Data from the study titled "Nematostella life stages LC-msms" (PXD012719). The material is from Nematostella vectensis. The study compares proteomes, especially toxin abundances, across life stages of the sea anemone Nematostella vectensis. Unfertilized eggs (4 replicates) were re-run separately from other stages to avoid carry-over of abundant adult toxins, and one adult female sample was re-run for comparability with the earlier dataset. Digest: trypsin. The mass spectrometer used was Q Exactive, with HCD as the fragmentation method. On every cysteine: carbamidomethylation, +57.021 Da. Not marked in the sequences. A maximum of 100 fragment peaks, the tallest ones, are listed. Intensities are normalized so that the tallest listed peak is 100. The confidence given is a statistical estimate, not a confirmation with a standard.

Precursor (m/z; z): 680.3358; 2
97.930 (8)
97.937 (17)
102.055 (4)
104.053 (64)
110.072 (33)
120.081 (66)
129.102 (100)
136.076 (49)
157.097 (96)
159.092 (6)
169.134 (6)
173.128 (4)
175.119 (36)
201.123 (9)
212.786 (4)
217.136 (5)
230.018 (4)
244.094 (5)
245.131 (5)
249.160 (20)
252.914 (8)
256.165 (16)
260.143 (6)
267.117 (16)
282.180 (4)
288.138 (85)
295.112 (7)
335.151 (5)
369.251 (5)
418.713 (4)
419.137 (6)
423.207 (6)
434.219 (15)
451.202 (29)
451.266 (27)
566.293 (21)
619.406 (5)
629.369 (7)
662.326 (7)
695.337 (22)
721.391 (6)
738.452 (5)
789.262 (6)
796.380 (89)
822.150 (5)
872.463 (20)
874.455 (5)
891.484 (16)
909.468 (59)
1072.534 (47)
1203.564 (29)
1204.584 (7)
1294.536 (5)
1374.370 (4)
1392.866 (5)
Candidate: [Carbamyl]-IMYITEDYLR
Probability: 85%
Lower-ranked matches: something else, 15%
Chemical formula: C61H94N14O19S
Theoretical neutral mass: 1358.6540 Da
Cleavages seen: 8 of 9
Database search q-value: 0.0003
Observed mass: 1358.657 Da
Peak assignments:
mz,ion
102.055,imm. E
104.053,imm. M
129.102,a1
136.076,imm. Y
157.097,b1
175.119,y1
260.143,a2
267.117,internal MY-CO
288.138,b2
295.112,internal MY
423.207,a3
451.202,b3
451.266,y3
566.293,y4
695.337,y5
796.380,y6
909.468,y7
1072.534,y8
1203.564,y9